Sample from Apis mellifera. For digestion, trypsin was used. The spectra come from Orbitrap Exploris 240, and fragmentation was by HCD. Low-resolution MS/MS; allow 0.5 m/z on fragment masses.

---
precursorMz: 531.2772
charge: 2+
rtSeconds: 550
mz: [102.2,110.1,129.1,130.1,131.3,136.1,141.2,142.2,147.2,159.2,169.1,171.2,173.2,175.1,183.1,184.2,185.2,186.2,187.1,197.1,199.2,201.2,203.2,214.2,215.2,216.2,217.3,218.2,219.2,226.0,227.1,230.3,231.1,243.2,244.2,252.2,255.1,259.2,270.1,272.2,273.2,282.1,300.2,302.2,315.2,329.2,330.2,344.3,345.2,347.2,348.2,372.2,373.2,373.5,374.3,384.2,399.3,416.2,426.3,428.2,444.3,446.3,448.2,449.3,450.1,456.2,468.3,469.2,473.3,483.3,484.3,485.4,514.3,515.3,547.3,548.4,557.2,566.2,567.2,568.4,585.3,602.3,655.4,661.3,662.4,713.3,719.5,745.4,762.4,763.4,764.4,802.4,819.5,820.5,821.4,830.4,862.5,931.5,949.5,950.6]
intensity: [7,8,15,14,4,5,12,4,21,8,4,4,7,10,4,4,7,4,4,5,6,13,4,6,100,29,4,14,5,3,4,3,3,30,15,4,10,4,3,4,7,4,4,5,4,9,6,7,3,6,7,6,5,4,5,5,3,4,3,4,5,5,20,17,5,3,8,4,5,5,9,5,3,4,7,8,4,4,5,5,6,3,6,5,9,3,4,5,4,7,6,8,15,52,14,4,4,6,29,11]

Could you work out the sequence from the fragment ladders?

Taking the precursor at m/z 531.2772 with its charge of 2+, we get a neutral mass of 1060.540 Da.

In the y series, reading runs from the C-terminus and begins at water plus a proton (19.018):
y1 147.2: +128.2 = K/Q
y2 218.2: +71.0 = A
y3 347.2: +129.0 = E
y4 448.2: +101.0 = T
y5 547.3: +99.1 = V
y7 762.4: +215.1 = a gap, perhaps K/Q + S, or N + T
y8 819.5: +57.1 = G
From the last y ion to the whole peptide (MH+): 242.0 = a gap, perhaps E + L/I, or K/Q + N

Series: b; read from: N-terminus; start: a proton (1.007):
b2 243.2: +242.2 = a gap, perhaps E + L/I, or K/Q + N
b3 300.2: +57.0 = G
b5 515.3: +215.1 = a gap, perhaps K/Q + S, or N + T

Combined: (242.2 Da)G(215.1 Da)VTEA(K/Q). These steps give only the mass of each gap.

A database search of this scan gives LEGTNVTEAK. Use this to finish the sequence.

Gap 242.2 -> LE (242.127)
Gap 215.1 -> TN (215.091)
Whole peptide: calculated 1060.540 Da, measured 1060.540.

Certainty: firm
What each peak is: y1-H2O = 129.1, y1 = 147.2, y2-NH3 = 201.2, a2 = 215.2, y2 = 218.2, b2 = 243.2, a3 = 272.2, b3-H2O = 282.1, b3 = 300.2, y3-H2O = 329.2, y3 = 347.2, y4 = 448.2, b5 = 515.3, y5 = 547.3, y7-NH3 = 745.4, y7 = 762.4, y8 = 819.5